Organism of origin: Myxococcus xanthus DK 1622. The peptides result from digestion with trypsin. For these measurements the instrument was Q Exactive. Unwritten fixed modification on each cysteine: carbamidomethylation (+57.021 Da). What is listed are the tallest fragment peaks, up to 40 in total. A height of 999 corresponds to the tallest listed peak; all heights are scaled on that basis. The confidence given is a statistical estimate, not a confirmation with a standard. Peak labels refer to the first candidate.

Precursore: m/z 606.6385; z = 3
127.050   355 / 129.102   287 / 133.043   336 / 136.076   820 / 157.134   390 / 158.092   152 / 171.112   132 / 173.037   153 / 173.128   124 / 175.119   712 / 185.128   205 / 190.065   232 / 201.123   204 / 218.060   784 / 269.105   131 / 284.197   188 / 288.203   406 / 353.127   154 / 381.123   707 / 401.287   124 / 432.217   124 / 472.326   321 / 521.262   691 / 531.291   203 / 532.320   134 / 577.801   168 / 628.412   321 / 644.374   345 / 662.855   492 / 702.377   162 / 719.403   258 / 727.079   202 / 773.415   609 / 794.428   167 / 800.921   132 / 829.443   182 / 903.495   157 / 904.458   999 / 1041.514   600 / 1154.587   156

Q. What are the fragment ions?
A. y1 (175.119); y3 (432.217); y4 (531.291); y5 (644.374); y6 (773.415); y7 (904.458); y8 (1041.514); y8 2+ (521.262); y9 (1154.587); y9 2+ (577.801); y11 2+ (662.855); y12 2+ (719.403); y13 2+ (800.921); y14 2+ (829.443); b2 (218.060); b3 (381.123); y1-NH3 (158.092); a1 (133.043); a2 (190.065); a3 (353.127); internal-LG (171.112); internal-HM (269.105); internal-LGL (284.197); immonium Y (136.076)

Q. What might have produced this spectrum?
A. CGYLGLLHMEIVQER
Chance of being right: 99%
Other contenders: none found

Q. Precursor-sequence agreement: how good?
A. The calculated m/z comes out at 606.6394, for an error of -1.5 ppm.